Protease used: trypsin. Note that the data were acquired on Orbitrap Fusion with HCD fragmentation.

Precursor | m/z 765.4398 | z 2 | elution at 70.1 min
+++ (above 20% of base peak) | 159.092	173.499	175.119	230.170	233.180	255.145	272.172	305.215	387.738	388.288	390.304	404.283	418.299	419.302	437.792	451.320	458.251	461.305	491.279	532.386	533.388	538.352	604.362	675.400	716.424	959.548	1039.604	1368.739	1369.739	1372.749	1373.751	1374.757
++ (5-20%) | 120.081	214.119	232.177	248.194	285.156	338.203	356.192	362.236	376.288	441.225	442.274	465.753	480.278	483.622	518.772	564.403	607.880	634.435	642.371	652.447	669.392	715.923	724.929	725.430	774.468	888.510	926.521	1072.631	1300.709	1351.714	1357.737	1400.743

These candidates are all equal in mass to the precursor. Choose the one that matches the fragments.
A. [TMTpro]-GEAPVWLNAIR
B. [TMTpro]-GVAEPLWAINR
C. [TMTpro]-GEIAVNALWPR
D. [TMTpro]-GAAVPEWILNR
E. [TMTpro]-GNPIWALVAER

(C)

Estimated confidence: secure
Explained peaks: 175.119 -> y1; 272.172 -> y2; 458.251 -> y3; 642.371 -> y5; 926.521 -> y8; 1039.604 -> y9; 362.236 -> b1; 491.279 -> b2; 604.362 -> b3; 675.400 -> b4; 774.468 -> b5; 888.510 -> b6; 959.548 -> b7; 1072.631 -> b8; 255.145 -> y2-NH3; 441.225 -> y3-NH3; 285.156 -> int(AVN); 356.192 -> int(AVNA); 159.092 -> imm W; 305.215 -> tag ion